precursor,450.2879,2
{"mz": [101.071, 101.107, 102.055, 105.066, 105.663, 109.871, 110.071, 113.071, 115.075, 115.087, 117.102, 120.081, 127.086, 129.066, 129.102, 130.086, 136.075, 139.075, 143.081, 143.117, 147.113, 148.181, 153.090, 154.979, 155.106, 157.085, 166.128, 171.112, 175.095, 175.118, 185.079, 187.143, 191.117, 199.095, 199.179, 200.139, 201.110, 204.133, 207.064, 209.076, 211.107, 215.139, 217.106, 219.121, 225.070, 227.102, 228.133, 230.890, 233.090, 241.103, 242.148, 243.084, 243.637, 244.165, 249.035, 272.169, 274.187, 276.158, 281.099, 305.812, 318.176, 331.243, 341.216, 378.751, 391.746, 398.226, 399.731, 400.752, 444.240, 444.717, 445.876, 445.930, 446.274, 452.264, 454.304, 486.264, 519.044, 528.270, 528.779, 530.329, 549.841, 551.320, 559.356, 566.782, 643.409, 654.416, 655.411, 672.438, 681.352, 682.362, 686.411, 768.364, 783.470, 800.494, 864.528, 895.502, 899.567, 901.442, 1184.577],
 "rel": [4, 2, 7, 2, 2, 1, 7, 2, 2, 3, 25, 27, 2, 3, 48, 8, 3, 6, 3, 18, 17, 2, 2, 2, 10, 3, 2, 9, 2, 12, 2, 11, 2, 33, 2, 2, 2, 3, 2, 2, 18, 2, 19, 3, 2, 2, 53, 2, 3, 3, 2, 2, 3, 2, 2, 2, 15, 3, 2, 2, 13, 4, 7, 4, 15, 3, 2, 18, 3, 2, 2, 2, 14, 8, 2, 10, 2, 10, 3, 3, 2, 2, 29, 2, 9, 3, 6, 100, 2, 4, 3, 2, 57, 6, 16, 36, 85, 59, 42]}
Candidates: {"VQLIKNGK": "99%"}
PTMs: none; Chemical formula: C40H74N12O11; Monoisotopic mass: 898.5600 Da; Matched intensity: 48%; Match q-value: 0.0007; Protein: Small ribosomal subunit protein uS12 (RPS23, P62266); Residues: 72-79; Taxon: Homo sapiens; Observed mass: 898.561 Da
Assigned peaks:
672.44	y6
899.57	parent
783.47	y7-NH3
228.13	b2
129.10	y1-H2O
559.36	y5
211.11	b2-NH3
400.75	y7++
147.11	y1
446.27	y4
318.18	y3
130.09	y1-NH3
341.22	b3
800.49	y7
655.41	y6-NH3
101.07	Q immonium
204.13	y2
200.14	a2
454.30	b4
101.11	K immonium

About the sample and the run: The study covers Homo sapiens and Mus musculus. The peptides come from proteins digested with trypsin. Processing: isotope clusters collapsed and converted to charge 1; other peaks left as measured.